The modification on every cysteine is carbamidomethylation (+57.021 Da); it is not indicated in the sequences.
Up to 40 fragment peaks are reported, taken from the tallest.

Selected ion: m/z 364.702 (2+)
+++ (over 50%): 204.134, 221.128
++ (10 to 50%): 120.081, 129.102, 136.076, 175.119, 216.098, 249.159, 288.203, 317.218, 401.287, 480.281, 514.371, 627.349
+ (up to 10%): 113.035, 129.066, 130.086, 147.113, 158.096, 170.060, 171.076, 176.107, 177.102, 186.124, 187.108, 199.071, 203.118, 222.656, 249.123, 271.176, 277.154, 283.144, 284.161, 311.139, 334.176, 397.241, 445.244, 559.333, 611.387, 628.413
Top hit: TFYLGK
Confidence: about even
Also possible: TFYIGK [about even]
These differ only by I and L, which have the same mass.
Fragment assignments (top candidate): 120.081 is Imm-F; 129.102 is y1-H2O; 130.086 is y1-NH3; 136.076 is Imm-Y; 147.113 is y1; 186.124 is y2-H2O; 187.108 is y2-NH3; 204.134 is y2; 221.128 is a2; 249.123 is b2; 249.159 is internal YL-CO; 277.154 is internal YL; 283.144 is internal FY-CO; 311.139 is internal FY; 317.218 is y3; 334.176 is internal YLG; 480.281 is y4; 627.349 is y5

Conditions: Sample from Homo sapiens. Proteins were cut into peptides with trypsin. Precursor fragmentation: HCD.